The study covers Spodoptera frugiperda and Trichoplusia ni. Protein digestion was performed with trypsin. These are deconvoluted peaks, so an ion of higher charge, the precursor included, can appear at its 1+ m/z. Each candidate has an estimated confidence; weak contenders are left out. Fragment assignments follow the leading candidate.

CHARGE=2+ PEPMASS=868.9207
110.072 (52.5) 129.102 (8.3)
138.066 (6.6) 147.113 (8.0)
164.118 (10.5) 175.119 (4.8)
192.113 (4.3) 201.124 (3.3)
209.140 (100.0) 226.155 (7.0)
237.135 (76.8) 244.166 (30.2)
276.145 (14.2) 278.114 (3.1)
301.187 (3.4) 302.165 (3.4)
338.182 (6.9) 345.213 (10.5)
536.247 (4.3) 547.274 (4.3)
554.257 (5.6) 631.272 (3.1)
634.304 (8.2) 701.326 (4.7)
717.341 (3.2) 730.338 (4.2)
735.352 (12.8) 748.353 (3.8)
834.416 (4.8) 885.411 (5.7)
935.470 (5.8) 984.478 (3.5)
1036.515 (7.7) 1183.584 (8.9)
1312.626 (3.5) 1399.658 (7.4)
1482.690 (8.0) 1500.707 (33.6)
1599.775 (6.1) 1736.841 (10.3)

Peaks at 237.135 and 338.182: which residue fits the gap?
Delta = 101.047; match: threonine (T) (residue mass 101.048).

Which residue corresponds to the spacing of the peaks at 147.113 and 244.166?
Spacing 97.053 -> proline (P), residue mass 97.053.

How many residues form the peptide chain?
It has 16 residues.

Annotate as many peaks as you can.
147.11	y1
244.17	y2
345.21	y3
547.27	y5
634.30	y6
735.35	y7
834.42	y8
935.47	y9
1036.52	y10
1183.58	y11
1312.63	y12
1399.66	y13
1500.71	y14
1599.78	y15
237.14	b2
338.18	b3
554.26	b5
701.33	b6
129.10	y1-H2O
226.16	y2-H2O
717.34	y7-H2O
1482.69	y14-H2O
536.25	b5-H2O
885.41	b8-H2O
984.48	b9-H2O
209.14	a2
1736.84	precursor
201.12	internal VT
110.07	immonium H

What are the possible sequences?
1. HVTSEFTTVTSSDTPK (99%)

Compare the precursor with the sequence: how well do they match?
The error is +0.2 ppm relative to the theoretical m/z of 868.9205.

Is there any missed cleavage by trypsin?
It has none.